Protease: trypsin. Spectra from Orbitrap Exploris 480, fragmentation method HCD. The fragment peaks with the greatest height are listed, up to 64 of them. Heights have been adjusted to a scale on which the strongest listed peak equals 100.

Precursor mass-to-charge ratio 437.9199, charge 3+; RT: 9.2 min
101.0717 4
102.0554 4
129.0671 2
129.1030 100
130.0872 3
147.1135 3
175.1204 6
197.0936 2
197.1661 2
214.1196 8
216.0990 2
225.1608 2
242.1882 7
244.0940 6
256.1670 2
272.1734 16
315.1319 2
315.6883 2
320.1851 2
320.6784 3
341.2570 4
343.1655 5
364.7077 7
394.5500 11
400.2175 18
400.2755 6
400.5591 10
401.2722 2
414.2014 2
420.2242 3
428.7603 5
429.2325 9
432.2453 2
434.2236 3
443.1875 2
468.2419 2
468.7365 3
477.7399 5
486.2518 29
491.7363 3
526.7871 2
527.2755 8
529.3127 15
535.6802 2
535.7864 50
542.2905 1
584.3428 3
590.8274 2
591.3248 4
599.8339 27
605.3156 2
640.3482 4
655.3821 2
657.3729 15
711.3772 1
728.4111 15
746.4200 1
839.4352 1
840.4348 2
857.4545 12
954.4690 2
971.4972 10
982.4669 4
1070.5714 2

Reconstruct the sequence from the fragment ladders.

For precursor m/z 437.9199 and charge 3+: neutral mass 1310.738 Da.

y series read C-terminus first; origin at water plus a proton (19.018):
y1 175.1204: +156.1026 = R
y2 272.1734: +97.0530 = P
y4 529.3127: +257.1393 = a gap that could be E + K, or R + T
y5 657.3729: +128.0602 = Q
y6 728.4111: +71.0382 = A
y7 857.4545: +129.0434 = E
y8 971.4972: +114.0427 = N
y9 1070.5714: +99.0742 = V
From the final y ion to the whole peptide (MH+): 241.17 = a gap that could be K + L/I

Reading the b ions from the N-terminus, with a proton (1.007) as the start:
b2 242.1882: +241.1809 = a gap that could be K + L/I
b3 341.2570: +99.0688 = V
b5 584.3428: +243.0858 = a gap that could be D + Q, or E + N, or G + W
b6 655.3821: +71.0393 = A

So far the sequence reads <241.1809>VNEAQ<257.1393>PR, with masses in place of the unread parts.

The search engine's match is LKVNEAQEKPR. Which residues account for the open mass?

241.1809 Da is LK, whose residues add up to 241.179.
257.1393 Da is EK, whose residues add up to 257.138.
Total: 1310.731 Da calculated, 1310.738 Da from the precursor.

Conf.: 99%
Ions assigned: 175.1204 y1, 272.1734 y2, 529.3127 y4, 657.3729 y5, 728.4111 y6, 364.7077 y6++, 857.4545 y7, 429.2325 y7++, 971.4972 y8, 486.2518 y8++, 1070.5714 y9, 535.7864 y9++, 599.8339 y10++, 242.1882 b2, 341.2570 b3, 584.3428 b5, 655.3821 b6, 640.3482 y5-NH3, 320.1851 y5-H2O++, 320.6784 y5-NH3++, 711.3772 y6-NH3, 839.4352 y7-H2O, 840.4348 y7-NH3, 420.2242 y7-H2O++, 954.4690 y8-NH3, 477.7399 y8-NH3++, 526.7871 y9-H2O++, 527.2755 y9-NH3++, 590.8274 y10-H2O++, 591.3248 y10-NH3++, 225.1608 b2-NH3, 432.2453 prec-NH3+++, 214.1196 int(VN), 216.0990 int(NE-CO), 244.0940 int(NE), 315.1319 int(NEA), 343.1655 int(VNE), 414.2014 int(VNEA), 101.0717 Imm-Q, 102.0554 Imm-E